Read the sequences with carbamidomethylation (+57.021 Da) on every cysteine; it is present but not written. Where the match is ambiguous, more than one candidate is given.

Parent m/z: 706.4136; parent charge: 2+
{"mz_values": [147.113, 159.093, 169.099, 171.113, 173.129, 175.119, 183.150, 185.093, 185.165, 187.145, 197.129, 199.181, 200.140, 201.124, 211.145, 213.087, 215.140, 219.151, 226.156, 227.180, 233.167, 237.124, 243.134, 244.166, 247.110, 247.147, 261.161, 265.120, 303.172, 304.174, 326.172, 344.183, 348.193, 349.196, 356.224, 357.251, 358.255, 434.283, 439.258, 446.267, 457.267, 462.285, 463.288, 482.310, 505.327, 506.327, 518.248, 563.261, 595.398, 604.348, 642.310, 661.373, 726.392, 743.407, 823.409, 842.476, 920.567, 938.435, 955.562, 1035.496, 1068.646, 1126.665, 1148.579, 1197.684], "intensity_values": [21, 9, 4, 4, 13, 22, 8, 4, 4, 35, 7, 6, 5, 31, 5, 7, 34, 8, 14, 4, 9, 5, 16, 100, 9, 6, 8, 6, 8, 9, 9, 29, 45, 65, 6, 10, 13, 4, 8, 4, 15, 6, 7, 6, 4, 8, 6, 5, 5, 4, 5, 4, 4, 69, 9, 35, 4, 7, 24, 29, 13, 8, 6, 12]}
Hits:
1. TLELIVPALTDAR (prob. 99%)
PTMs: none; Precursor error: +3.1 ppm; Bond coverage: 6 of 12; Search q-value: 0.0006; Order not shown by the fragments: T1-L2, P7-A12
Peak labels: 175.119 -> y1, 187.145 -> a2, 197.129 -> b2-H2O, 215.140 -> b2, 326.172 -> b3-H2O, 344.183 -> b3, 439.258 -> b4-H2O, 457.267 -> b4, 743.407 -> y7, 842.476 -> y8, 955.562 -> y9, 1068.646 -> y10, 1197.684 -> y11

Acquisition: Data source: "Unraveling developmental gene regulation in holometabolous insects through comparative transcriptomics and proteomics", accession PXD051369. Source species: Bombyx mori. The sample was digested using trypsin. Which instrument and fragmentation? Orbitrap Exploris 480 and HCD.